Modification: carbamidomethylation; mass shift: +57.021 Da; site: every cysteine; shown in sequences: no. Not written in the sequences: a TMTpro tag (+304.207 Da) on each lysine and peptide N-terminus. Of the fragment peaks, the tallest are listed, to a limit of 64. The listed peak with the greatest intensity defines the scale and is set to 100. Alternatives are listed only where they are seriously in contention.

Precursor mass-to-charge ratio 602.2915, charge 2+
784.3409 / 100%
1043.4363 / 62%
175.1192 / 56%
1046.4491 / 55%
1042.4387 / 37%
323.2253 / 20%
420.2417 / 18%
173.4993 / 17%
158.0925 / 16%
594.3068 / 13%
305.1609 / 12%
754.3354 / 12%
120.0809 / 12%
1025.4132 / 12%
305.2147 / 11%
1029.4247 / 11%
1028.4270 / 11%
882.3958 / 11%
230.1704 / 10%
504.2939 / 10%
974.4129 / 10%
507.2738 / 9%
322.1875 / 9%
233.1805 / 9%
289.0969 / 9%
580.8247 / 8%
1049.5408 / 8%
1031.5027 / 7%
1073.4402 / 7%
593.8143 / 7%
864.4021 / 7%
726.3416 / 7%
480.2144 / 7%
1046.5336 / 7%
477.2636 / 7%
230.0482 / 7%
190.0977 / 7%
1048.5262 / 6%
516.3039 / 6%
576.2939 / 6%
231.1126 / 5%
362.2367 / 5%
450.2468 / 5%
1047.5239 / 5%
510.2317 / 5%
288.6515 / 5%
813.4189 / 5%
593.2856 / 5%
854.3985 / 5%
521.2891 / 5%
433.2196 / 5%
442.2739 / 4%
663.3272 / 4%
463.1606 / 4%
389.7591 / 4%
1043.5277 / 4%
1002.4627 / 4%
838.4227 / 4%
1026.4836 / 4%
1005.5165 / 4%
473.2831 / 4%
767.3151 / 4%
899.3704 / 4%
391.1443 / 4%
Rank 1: DSSCQFR, probability 99%
Molecular formula: C43[13C]7H79N13[15N]2O17S | Error: +0.8 ppm | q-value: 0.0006 | Source protein: Calmodulin regulated spectrin-associated protein family, member 3 (Camsap3, A0A8I6AHT4) | Residues: 1196-1202 | Species: Rattus norvegicus | Measured neutral mass: 1202.568 Da | Residues whose order the peaks leave open: none
Annotation: 175.1192: y1 | 322.1875: y2 | 450.2468: y3 | 784.3409: y6 | 420.2417: b1 | 507.2738: b2 | 594.3068: b3 | 754.3354: b4 | 882.3958: b5 | 158.0925: y1-NH3 | 305.1609: y2-NH3 | 433.2196: y3-NH3 | 767.3151: y6-NH3 | 576.2939: b3-H2O | 726.3416: a4 | 854.3985: a5 | 593.2856: precursor-H2O 2+ | 463.1606: internal SSCQ | 120.0809: imm(F) | 305.2147: whole tag

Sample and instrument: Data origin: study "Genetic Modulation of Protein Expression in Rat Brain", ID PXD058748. The analysed material came from Rattus norvegicus. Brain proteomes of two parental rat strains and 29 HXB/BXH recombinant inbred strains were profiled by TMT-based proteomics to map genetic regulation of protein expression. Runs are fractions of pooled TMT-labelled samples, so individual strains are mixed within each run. Conditions of this sample: material: whole brain. Peptides were produced with trypsin as the protease. Mass spectrometer Orbitrap Fusion, fragmentation HCD.